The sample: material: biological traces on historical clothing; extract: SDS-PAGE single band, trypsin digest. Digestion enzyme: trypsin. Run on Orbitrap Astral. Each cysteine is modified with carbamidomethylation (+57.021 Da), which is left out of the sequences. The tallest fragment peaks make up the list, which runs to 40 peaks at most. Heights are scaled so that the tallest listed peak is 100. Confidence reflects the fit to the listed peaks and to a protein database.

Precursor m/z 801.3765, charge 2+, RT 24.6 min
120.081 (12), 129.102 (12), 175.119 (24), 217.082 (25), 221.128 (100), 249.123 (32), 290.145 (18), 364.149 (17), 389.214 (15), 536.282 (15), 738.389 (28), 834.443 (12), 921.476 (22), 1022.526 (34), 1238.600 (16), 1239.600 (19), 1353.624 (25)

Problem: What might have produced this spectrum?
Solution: TFDTDTSGQLFVDR
Reliability: 99%

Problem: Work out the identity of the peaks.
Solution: a(2) 221.128, y(9) 1022.526, b(2) 249.123, internal DT 217.082, y(12) 1353.624, y(1) 175.119, y(8) 921.476, y(11) M+1 1239.600, y(2) 290.145, b(3) 364.149, y(11) 1238.600, y(3) 389.214, y(4) 536.282, imm(F) 120.081, y(7) 834.443